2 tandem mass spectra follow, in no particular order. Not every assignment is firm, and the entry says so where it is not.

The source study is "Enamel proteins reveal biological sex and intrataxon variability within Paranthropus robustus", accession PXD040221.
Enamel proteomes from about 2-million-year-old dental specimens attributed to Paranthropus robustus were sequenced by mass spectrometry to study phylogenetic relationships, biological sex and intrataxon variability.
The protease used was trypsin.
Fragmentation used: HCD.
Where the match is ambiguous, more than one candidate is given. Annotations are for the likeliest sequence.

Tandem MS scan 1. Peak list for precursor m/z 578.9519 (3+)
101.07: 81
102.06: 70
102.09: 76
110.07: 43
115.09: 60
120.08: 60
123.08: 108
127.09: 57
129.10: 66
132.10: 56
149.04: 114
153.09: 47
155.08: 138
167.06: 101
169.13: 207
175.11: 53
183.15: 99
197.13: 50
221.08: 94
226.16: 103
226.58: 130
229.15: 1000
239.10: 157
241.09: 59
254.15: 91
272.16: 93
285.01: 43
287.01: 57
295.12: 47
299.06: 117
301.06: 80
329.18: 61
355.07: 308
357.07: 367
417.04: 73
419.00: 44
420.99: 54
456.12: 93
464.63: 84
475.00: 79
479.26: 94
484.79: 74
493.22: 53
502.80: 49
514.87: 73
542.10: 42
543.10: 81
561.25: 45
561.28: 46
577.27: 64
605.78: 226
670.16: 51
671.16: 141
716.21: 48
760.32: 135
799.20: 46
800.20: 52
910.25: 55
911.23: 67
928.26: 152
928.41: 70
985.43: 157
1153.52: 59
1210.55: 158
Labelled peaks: immonium E (102.06); y2 (175.11); y3-H2O (254.15); y3 (272.16); y4 (329.18); b11²⁺ (493.22); b13²⁺ (577.27); b14²⁺ (605.78); b8 (760.32); b10 (928.41); b11 (985.43); b13 (1153.52); b14 (1210.55)
Sequence: SGDRGETGPAGPAGPVGPVG
P(correct): 90%
Elemental formula: C72H115N23O27; Precursor mass error: +0.3 ppm; Matched intensity: 19%; Residues the ladder does not order: S1-G8, P9-A10, P12-A13, P15-V16, V19-G20

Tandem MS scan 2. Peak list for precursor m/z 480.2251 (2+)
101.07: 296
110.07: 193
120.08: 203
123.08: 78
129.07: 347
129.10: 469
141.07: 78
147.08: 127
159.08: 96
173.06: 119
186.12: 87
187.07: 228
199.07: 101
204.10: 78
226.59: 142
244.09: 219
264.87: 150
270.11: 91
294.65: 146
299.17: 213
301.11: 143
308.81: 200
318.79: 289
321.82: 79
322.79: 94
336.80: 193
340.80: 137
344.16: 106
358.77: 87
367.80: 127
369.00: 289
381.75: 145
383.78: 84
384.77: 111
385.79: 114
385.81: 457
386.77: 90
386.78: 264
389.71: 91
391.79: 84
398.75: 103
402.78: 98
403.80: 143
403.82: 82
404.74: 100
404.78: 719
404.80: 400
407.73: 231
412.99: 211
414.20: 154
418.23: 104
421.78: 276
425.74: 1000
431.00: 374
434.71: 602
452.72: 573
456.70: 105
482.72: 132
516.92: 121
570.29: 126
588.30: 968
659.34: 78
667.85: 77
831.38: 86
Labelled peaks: a2 (101.07); b2 (129.07); b3 (244.09); b4 (301.11); y4 (418.23); y7 (659.34); y9 (831.38)
Sequence: GADGSPGKDGV
P(correct): 45%
Alternative assignments: other (55%)